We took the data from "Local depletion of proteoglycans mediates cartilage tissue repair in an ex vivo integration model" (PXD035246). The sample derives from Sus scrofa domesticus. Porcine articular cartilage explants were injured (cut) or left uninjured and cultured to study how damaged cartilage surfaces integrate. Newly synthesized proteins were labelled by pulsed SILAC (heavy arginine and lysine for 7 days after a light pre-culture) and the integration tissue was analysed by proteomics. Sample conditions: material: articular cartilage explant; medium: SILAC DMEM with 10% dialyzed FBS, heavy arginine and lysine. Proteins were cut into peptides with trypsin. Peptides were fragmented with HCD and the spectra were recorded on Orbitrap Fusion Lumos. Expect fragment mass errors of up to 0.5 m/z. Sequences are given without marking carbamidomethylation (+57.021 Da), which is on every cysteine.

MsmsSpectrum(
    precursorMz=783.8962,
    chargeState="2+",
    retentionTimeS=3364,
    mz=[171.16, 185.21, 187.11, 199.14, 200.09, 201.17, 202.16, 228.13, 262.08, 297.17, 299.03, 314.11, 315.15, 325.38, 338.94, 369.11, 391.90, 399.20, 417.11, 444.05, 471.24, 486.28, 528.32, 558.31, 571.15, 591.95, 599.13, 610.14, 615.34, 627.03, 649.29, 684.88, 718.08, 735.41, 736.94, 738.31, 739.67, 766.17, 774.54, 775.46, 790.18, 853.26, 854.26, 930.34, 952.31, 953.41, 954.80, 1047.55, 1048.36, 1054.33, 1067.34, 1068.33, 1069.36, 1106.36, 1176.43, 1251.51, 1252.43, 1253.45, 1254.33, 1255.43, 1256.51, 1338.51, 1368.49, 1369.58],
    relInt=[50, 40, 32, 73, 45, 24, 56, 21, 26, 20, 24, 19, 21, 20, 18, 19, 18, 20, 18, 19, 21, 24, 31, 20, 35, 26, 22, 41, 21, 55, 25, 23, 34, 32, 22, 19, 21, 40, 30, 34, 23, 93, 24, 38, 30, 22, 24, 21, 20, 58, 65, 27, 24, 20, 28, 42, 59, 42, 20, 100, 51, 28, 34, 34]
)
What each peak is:
| m/z | ion |
|---|---|
| 853.26 | y7 |
| 952.31 | y8 +V |
| 1067.34 | y9 +D |
| 1255.43 | y11 +GM |
| 1368.49 | y12 +I |
| 684.88 | y12++ |
| 199.14 | b2 +VV |
| 369.11 | b4 +IG |
| 615.34 | b6 +MD |
| 171.16 | a2 |
| 854.26 | y7 iso1 |
| 953.41 | y8 iso1 |
| 1068.33 | y9 iso1 |
| 1256.51 | y11 iso1 |
| 1369.58 | y12 iso1 |
Proposed sequence: VVIGMDVAASEFYR[+10.0083]
Confidence in the match: near certain, 99%
Mods: a heavy SILAC label on R14; Formula: C64[13C]6H109N13[15N]4O21S; Calculated monoisotopic mass: 1565.7787 Da; Precursor mass error: -0.6 ppm; Share of listed intensity explained: 32%; Cleavages seen: 6 of 13; Order taken from the database: A8-R14